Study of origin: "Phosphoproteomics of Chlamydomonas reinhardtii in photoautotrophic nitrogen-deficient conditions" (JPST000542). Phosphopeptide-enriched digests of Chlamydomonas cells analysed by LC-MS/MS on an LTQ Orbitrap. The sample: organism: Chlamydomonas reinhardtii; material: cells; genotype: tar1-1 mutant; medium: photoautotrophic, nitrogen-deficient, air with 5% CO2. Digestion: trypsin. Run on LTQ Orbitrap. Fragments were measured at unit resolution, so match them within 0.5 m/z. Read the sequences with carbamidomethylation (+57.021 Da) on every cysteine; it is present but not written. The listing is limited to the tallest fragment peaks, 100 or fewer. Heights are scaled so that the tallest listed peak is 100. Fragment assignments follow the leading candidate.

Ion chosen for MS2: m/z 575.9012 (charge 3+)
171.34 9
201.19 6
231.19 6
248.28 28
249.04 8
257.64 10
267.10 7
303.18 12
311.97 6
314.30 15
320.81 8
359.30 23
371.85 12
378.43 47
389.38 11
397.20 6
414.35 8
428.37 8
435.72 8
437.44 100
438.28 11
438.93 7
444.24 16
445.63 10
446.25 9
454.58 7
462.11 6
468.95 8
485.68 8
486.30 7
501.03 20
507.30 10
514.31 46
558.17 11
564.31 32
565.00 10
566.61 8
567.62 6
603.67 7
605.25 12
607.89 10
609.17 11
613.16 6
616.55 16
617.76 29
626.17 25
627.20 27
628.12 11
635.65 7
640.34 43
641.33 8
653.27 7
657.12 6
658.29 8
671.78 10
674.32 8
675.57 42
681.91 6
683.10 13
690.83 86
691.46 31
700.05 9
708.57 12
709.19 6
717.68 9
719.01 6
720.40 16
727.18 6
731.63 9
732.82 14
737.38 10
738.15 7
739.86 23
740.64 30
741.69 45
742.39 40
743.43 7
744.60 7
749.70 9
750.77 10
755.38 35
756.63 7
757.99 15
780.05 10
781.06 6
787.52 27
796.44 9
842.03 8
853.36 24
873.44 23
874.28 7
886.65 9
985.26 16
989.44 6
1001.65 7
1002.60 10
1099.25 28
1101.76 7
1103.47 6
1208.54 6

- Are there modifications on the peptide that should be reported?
  Yes, specifically phosphorylation on S5.

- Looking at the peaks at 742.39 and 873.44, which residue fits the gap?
  Difference 131.05, in line with methionine (M) (residue mass 131.04).

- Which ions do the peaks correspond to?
  231.19 y2-NH3
248.28 y2 or b5++
257.64 y4++
314.30 y5++
320.81 b7-H3PO4++
359.30 y3-H2O
371.85 y6++
378.43 b8-H3PO4++
397.20 b5-H3PO4
437.44 y7++
514.31 y4
605.25 b6-H2O
616.55 y10++
627.20 y5
628.12 y5 13C
640.34 b7-H3PO4
641.33 b7-H3PO4 13C
675.57 b12++
690.83 b13-H3PO4++
700.05 y11++
739.86 b13++
741.69 b14-H3PO4++
742.39 y6
743.43 y6 13C
755.38 b8-H3PO4
853.36 b8
873.44 y7
874.28 y7 13C
1099.25 b10
1103.47 y9

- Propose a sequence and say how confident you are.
  1. GRGGS[Phospho]QDDMDIHETK [99%]

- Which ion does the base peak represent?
  m/z 437.44, ion y7++, the last 7 residues (MDIHETK), charge 2+.

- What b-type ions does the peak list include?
  b8, b10, b12 and b13.

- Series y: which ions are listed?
  y4, y5, y6, y7, y9, y10 and y11.

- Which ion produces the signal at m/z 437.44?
  Identity of m/z 437.44: y7++ - the last 7 residues (MDIHETK), charge 2+.